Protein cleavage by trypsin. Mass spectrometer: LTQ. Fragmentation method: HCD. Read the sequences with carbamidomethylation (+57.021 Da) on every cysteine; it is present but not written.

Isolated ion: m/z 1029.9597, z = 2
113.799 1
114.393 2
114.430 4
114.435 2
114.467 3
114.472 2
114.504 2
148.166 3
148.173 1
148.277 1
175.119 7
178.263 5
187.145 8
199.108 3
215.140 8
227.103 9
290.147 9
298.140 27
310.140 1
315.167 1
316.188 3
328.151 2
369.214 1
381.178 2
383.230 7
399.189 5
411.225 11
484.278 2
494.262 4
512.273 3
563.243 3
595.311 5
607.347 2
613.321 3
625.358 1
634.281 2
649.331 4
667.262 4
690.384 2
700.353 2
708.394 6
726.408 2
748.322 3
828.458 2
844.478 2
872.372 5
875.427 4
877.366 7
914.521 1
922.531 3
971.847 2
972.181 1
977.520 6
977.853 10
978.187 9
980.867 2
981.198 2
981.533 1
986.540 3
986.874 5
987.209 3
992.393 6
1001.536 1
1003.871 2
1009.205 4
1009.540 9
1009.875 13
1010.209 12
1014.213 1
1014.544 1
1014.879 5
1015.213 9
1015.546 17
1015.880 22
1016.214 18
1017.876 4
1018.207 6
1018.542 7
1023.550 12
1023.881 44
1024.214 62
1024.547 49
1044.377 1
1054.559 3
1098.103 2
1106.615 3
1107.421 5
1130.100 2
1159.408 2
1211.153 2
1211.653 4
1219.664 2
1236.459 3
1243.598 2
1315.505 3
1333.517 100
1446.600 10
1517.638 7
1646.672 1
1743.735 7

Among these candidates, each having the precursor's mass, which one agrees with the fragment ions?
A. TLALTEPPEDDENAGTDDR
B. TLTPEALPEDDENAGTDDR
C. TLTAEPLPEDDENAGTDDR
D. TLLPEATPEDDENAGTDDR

The answer is B, TLTPEALPEDDENAGTDDR. Counting the matched b and y ions gives 13 for A, 20 for B, 18 for C and 14 for D.

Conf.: high, 99%
Fragment matches: 175.119 (y(1)+); 187.145 (a(2)+); 215.140 (b(2)+); 290.147 (y(2)+); 298.140 (int. PEA); 310.140 (int. TPE-H2O); 316.188 (b(3)+); 328.151 (int. TPE); 399.189 (int. TPEA); 411.225 (int. PEAL); 563.243 (y(5)+); 595.311 (b(6)-H2O+); 613.321 (b(6)+); 634.281 (y(6)+); 667.262 (y(12)++); 708.394 (b(7)-H2O+); 726.408 (b(7)+); 748.322 (y(7)+); 872.372 (y(16)++); 877.366 (y(8)+); 992.393 (y(9)+); 1107.421 (y(10)+); 1236.459 (y(11)+); 1315.505 (y(12)-H2O+); 1333.517 (y(12)+); 1446.600 (y(13)+); 1517.638 (y(14)+); 1646.672 (y(15)+); 1743.735 (y(16)+)